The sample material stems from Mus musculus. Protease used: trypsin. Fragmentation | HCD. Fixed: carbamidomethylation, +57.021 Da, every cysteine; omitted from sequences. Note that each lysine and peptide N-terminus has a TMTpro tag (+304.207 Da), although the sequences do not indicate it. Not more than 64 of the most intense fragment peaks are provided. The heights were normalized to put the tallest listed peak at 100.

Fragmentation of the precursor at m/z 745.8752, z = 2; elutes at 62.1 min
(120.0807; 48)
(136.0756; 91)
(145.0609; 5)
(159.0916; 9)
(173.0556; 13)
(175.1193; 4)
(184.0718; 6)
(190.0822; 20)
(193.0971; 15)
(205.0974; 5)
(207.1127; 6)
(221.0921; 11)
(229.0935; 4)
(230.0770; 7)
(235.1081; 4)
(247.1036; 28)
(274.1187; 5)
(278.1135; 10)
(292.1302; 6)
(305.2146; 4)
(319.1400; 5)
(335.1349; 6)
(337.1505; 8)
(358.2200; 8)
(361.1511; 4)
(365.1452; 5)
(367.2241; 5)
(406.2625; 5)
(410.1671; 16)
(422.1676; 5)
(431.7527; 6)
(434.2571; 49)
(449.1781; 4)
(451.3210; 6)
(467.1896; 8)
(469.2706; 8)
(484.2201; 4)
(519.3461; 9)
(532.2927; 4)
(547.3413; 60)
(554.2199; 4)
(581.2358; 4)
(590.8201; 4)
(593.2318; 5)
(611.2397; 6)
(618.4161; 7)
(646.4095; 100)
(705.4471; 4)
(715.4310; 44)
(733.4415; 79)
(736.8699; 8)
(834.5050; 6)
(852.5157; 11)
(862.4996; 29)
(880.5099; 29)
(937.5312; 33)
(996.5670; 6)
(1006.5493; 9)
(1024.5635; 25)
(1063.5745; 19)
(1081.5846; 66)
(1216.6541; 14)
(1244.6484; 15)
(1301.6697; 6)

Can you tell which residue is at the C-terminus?
Asparagine, written N.

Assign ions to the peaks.
190.08 y2+, 247.10 y3+, 410.17 y4+, 467.19 y5+, 554.22 y6+, 611.24 y7+, 434.26 b1+, 547.34 b2+, 646.41 b3+, 733.44 b4+, 880.51 b5+, 937.53 b6+, 1024.56 b7+, 1081.58 b8+, 1244.65 b9+, 1301.67 b10+, 173.06 y2-NH3+, 229.09 y3-H2O+, 230.08 y3-NH3+, 593.23 y7-H2O+, 715.43 b4-H2O+, 862.50 b5-H2O+, 1006.55 b7-H2O+, 1063.57 b8-H2O+, 406.26 a1+, 519.35 a2+, 618.42 a3+, 705.45 a4+, 852.52 a5+, 996.57 a7+, 1216.65 a9+, 736.87 prec-H2O++, 145.06 internal-GS, 193.10 internal-GY-CO, 205.10 internal-FG, 207.11 internal-SF-CO, 221.09 internal-GY, 235.11 internal-SF, 274.12 internal-SFG-H2O, 278.11 internal-GYG, 292.13 internal-SFG, 335.13 internal-GYGG, 365.15 internal-GSGY, 120.08 F immonium, 136.08 Y immonium, 305.21 whole tag

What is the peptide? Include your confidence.
EIVSFGSGYGGN
Certainty: 99%
Not ruled out: none in contention

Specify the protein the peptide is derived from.
Phosphoenolpyruvate carboxykinase [GTP], mitochondrial (Pck2, Q8BH04), residues 245 to 256.

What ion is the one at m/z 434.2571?
The peak at m/z 434.2571 comes from b1+, that is, the first residue (E), charge 1+.

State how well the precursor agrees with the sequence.
The mass error is -1.0 ppm, as the calculated m/z is 745.8760.